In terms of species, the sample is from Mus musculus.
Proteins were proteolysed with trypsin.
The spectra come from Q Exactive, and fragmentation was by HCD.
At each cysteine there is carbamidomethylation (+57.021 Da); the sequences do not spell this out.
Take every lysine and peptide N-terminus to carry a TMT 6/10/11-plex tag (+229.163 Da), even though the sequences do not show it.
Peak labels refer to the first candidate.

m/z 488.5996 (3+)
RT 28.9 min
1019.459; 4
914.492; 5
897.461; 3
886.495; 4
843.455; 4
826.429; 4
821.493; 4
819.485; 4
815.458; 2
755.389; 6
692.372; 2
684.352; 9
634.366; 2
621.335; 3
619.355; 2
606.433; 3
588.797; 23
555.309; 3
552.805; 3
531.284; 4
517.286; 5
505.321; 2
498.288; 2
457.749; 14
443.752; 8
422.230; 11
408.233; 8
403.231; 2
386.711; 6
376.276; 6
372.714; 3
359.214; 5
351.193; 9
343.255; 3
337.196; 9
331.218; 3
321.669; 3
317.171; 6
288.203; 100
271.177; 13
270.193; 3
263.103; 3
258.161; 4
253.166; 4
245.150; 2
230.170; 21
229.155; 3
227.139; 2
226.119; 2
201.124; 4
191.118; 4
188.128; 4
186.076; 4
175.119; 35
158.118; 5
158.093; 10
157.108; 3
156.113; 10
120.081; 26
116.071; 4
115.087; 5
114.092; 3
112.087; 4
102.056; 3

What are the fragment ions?
| m/z | ion |
|---|---|
| 175.119 | y1+ +R |
| 288.203 | y2+ +L |
| 403.231 | y3+ +D |
| 621.335 | y5+ +AF |
| 692.372 | y6+ +A |
| 359.214 | b1+ +E |
| 258.161 | b2++ +R |
| 351.193 | b4++ +GE |
| 386.711 | b5++ +A |
| 843.455 | b6+ +A |
| 422.230 | b6++ |
| 914.492 | b7+ +A |
| 457.749 | b7++ |
| 531.284 | b8++ +F |
| 588.797 | b9++ +D |
| 157.108 | y1-H2O+ |
| 158.093 | y1-NH3+ |
| 270.193 | y2-H2O+ |
| 271.177 | y2-NH3+ |
| 498.288 | b2-NH3+ |
| 555.309 | b3-NH3+ |
| 684.352 | b4-NH3+ |
| 755.389 | b5-NH3+ |
| 826.429 | b6-NH3+ |
| 897.461 | b7-NH3+ |
| 331.218 | a1+ |
| 815.458 | a6+ |
| 886.495 | a7+ |
| 263.103 | int. FD |
| 102.056 | immonium E |
| 112.087 | immonium R-NH3 |
| 120.081 | immonium F |
| 230.170 | intact tag |

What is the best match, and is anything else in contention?
ERGEAAAFDLR (almost certain, 99%)

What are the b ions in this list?
b1, b2, b4, b5, b6, b7, b8 and b9.

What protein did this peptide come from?
Dehydrogenase/reductase SDR family member 13 (Dhrs13, Q5SS80), residues 71 to 81.

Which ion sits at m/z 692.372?
m/z 692.372 is identified as y6+, representing the last 6 residues (AAFDLR), charge 1+.